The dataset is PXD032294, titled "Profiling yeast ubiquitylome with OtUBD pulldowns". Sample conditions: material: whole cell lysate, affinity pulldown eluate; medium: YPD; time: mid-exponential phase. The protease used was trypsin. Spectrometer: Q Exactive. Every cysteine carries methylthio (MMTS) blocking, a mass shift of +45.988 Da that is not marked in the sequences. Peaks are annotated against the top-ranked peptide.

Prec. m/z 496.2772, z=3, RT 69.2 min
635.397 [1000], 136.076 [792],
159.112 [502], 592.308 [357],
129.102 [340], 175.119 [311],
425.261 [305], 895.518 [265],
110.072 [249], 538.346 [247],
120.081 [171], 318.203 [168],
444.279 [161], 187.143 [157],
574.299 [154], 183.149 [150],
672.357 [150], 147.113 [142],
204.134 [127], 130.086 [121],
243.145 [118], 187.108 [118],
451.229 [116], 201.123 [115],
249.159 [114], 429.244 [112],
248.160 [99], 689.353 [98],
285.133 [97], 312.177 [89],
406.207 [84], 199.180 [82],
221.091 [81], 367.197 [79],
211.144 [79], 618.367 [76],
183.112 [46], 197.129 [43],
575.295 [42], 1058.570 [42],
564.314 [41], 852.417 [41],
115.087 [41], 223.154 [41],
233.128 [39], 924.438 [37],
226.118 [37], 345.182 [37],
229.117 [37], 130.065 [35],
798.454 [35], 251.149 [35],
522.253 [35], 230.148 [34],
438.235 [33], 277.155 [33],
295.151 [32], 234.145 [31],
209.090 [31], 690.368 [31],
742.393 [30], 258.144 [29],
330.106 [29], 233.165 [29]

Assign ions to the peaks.
immonium H at 110.072; immonium Y at 136.076; a(2) at 159.112; y(1) at 175.119; int. PL-CO at 183.149; b(2) at 187.108; int. PL at 211.144; int. IH-CO at 223.154; int. NK at 243.145; int. IH at 251.149; y(2)-NH3 at 295.151; y(2) at 312.177; y(5)++ at 318.203; b(6)++ at 345.182; int. NKY at 406.207; y(3) at 425.261; b(4) at 429.244; y(4) at 538.346; a(5) at 564.314; b(5)-H2O at 574.299; b(5) at 592.308; y(5)-NH3 at 618.367; y(5) at 635.397; b(6) at 689.353; y(6) at 798.454; b(7) at 852.417; y(7) at 895.518; y(8) at 1058.570

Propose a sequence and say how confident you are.
SVNKYPYPLIHR
Certainty: very strong, 99%

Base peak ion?
The ion y(5) accounts for m/z 635.397: the last 5 residues (PLIHR), charge 1+.

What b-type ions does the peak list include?
b2, b4, b5, b6 and b7.